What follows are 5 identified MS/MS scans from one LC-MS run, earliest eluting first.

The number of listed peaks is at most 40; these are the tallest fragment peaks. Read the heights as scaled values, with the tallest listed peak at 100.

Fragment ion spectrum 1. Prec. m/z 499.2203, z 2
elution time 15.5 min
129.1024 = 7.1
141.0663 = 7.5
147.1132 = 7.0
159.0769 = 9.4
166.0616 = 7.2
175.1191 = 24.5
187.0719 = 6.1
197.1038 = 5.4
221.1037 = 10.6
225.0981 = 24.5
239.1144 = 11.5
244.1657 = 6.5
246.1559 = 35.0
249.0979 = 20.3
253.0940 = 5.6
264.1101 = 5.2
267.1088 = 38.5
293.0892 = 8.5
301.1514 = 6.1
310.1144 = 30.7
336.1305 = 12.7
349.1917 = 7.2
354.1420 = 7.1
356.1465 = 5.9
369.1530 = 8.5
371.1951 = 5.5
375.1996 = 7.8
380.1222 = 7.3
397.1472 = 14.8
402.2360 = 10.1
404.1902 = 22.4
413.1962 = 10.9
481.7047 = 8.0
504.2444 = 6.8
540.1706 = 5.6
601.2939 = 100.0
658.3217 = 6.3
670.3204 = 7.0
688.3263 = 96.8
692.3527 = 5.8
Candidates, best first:
- (+43.01)-EHSPEEAR (confidence 99%)
Calculated mass: 996.4261 Da | Protein: AP-5 complex subunit beta-1 (AP5B1, Q2VPB7) | Organism: Homo sapiens | Measured neutral mass: 996.426 Da | Residues whose order the peaks leave open: none
Interpreted peaks: 175.1191: y1 +R; 246.1559: y2 +A; 375.1996: y3 +E; 504.2444: y4 +E; 601.2939: y5 +P; 301.1514: y5(2+); 688.3263: y6 +S; 413.1962: y7(2+) +H; 310.1144: b2 +(+43.01)-EH; 397.1472: b3 +S; 670.3204: y6-18; 404.1902: y7-18(2+); 369.1530: a3; 197.1038: internal-HS-28; 225.0981: internal-HS; 356.1465: internal-PEE

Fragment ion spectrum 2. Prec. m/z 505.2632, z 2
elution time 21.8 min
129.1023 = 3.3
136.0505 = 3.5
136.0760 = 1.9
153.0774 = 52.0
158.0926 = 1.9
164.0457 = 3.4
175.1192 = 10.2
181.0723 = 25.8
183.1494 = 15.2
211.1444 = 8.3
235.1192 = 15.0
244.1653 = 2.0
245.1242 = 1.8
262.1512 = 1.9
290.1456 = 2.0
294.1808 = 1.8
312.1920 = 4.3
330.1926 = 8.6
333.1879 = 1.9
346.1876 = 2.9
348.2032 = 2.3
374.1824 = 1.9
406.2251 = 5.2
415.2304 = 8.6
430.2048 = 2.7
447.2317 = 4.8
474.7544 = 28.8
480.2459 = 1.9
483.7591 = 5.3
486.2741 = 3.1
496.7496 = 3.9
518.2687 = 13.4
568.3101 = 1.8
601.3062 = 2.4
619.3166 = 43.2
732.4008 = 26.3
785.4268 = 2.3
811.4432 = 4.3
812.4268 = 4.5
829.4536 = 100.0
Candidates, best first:
- (+43.01)-HPLTANASR (confidence 99%)
Calculated mass: 1008.5101 Da | Protein: 1-phosphatidylinositol 4,5-bisphosphate phosphodiesterase beta-2 (PLCB2, Q00722) | Organism: Homo sapiens | Measured neutral mass: 1008.512 Da | Residues whose order the peaks leave open: none
Interpreted peaks: 175.1192: y1 +R; 262.1512: y2 +S; 333.1879: y3 +A; 447.2317: y4 +N; 518.2687: y5 +A; 619.3166: y6 +T; 732.4008: y7 +L; 829.4536: y8 +P; 415.2304: y8(2+); 181.0723: b1 +(+43.01)-H; 158.0926: y1-17; 245.1242: y2-17; 430.2048: y4-17; 601.3062: y6-18; 811.4432: y8-18; 812.4268: y8-17; 406.2251: y8-18(2+); 153.0774: a1; 496.7496: parent-17(2+); 183.1494: internal-PL-28; 211.1444: internal-PL; 294.1808: internal-PLT-18; 312.1920: internal-PLT; 568.3101: internal-PLTANA

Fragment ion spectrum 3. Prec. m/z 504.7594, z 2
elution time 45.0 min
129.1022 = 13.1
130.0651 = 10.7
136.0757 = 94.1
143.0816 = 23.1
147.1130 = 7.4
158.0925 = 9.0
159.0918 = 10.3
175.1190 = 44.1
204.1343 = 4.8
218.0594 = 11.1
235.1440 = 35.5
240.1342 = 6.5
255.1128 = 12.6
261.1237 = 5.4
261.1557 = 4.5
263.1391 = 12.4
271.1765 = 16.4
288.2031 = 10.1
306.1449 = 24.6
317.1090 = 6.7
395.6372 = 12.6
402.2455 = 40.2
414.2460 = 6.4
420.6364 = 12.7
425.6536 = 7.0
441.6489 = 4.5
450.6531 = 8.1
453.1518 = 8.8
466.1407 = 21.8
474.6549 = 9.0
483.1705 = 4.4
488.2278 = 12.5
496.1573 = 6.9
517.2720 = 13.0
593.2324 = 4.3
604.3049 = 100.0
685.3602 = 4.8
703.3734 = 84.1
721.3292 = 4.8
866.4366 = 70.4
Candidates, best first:
- (+43.01)-VYVSDNIR (confidence 99%)
Calculated mass: 1007.5036 Da | Protein: Nuclear pore membrane glycoprotein 210 (NUP210, Q8TEM1) | Organism: Homo sapiens | Measured neutral mass: 1007.504 Da | Residues whose order the peaks leave open: none
Interpreted peaks: 175.1190: y1 +R; 288.2031: y2 +I; 402.2455: y3 +N; 517.2720: y4 +D; 604.3049: y5 +S; 703.3734: y6 +V; 866.4366: y7 +Y; 143.0816: b1 +(+43.01)-V; 306.1449: b2 +Y; 158.0925: y1-17; 271.1765: y2-17; 685.3602: y6-18; 235.1440: internal-YV-28; 263.1391: internal-YV; 317.1090: internal-SDN; 136.0757: Y immonium

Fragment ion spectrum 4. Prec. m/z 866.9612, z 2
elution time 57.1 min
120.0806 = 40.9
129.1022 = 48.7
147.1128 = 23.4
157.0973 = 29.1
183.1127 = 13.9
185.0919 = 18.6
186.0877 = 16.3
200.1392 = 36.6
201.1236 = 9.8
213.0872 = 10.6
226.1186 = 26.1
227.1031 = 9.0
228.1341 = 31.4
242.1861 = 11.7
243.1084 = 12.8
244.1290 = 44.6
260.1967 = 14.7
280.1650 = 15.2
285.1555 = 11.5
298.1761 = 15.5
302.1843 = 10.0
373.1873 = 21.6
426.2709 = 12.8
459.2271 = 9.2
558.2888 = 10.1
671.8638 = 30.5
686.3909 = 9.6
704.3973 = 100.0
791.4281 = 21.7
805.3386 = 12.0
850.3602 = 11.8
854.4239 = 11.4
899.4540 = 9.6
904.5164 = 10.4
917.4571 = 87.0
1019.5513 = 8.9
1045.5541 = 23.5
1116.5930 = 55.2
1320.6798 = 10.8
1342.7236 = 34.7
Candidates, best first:
- (+43.01)-LSFPSIKPDTDQTLK (confidence 99%)
Calculated mass: 1731.9043 Da | Protein: Zinc finger protein ubi-d4 (DPF2, Q92785) | Organism: Homo sapiens | Measured neutral mass: 1731.908 Da | Residues whose order the peaks leave open: P4-I6, P8-T13
Interpreted peaks: 147.1128: y1 +K; 260.1967: y2 +L; 917.4571: y8; 459.2271: y8(2+); 1045.5541: y9 +K; 1342.7236: y12 +PSI; 671.8638: y12(2+); 157.0973: b1 +(+43.01)-L; 244.1290: b2 +S; 242.1861: y2-18; 899.4540: y8-18; 226.1186: b2-18; 373.1873: b3-18; 129.1022: a1; 183.1127: internal-SI-18; 185.0919: internal-PS; 201.1236: internal-SI; 213.0872: internal-PD; 280.1650: internal-PSI-18; 298.1761: internal-PSI; 426.2709: internal-PSIK; 120.0806: F immonium
Apparently also in the isolation window: NLGQGFPDISPPTYVK (2+, m/z 866.95): 228.1341: b2; 285.1555: b3; 704.3973: y6; 791.4281: y7; 904.5164: y8; 1116.5930: y10; 1320.6798: y12

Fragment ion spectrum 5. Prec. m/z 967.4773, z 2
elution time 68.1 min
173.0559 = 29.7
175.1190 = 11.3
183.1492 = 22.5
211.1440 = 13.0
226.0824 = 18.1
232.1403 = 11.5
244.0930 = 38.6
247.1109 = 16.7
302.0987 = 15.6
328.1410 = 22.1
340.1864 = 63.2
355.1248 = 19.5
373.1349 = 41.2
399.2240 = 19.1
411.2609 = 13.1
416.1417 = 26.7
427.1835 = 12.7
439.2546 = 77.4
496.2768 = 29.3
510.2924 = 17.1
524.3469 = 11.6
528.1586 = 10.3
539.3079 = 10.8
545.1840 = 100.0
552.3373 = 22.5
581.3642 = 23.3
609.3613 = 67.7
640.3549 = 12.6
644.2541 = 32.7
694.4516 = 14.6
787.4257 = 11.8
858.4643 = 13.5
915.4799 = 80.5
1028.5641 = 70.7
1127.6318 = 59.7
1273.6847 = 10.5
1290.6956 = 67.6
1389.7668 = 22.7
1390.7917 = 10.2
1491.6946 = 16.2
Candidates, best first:
- (+43.01)-EENEVYVLGAFTGLHGR (confidence 99%)
Calculated mass: 1932.9330 Da | Protein: Pantetheine hydrolase VNN2 (VNN2, O95498) | Organism: Homo sapiens | Measured neutral mass: 1932.940 Da | Residues whose order the peaks leave open: G13-H15
Interpreted peaks: 175.1190: y1 +R; 232.1403: y2 +G; 539.3079: y5 +GLH; 640.3549: y6 +T; 787.4257: y7 +F; 858.4643: y8 +A; 915.4799: y9 +G; 1028.5641: y10 +L; 1127.6318: y11 +V; 1290.6956: y12 +Y; 1389.7668: y13 +V; 173.0559: b1 +(+43.01)-E; 302.0987: b2 +E; 416.1417: b3 +N; 545.1840: b4 +E; 644.2541: b5 +V; 528.1586: b4-17; 226.0824: internal-EN-18; 244.0930: internal-EN; 355.1248: internal-ENE-18; 373.1349: internal-ENE

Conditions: The sample was obtained from Homo sapiens. Digestion protease: trypsin. Fragmentation by HCD.